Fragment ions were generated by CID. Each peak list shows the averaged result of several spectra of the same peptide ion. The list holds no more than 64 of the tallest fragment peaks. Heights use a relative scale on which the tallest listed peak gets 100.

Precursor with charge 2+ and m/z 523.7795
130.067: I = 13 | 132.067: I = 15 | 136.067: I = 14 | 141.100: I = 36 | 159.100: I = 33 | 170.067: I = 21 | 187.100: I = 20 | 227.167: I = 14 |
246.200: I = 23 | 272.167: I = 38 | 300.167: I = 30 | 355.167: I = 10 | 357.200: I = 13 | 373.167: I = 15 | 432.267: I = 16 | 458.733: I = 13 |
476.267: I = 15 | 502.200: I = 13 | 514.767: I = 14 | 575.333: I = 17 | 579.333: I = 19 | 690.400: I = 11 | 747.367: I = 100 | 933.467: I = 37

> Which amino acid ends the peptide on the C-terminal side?
Lysine (K)

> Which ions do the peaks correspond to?
y4+ (476.267) | y5+ (575.333) | y7+ (747.367) | y8+ (933.467) | b2+ (300.167) | b3+ (357.200) | y8-NH3++ (458.733) | a2+ (272.167) | prec-H2O++ (514.767) | internal-GDVT (373.167)

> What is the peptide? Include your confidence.
LWGDVTEVK, near certain, 99%

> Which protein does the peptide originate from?
SH3 and multiple ankyrin repeat domains protein 2 (Shank2, Q9QX74), residues 1229 to 1237.

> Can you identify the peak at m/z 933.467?
Ion y8+ is the peak at m/z 933.467: the last 8 residues (WGDVTEVK), charge 1+.

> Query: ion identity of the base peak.
Ion: y7+. m/z: 747.367. Corresponds to the last 7 residues (GDVTEVK), charge 1+.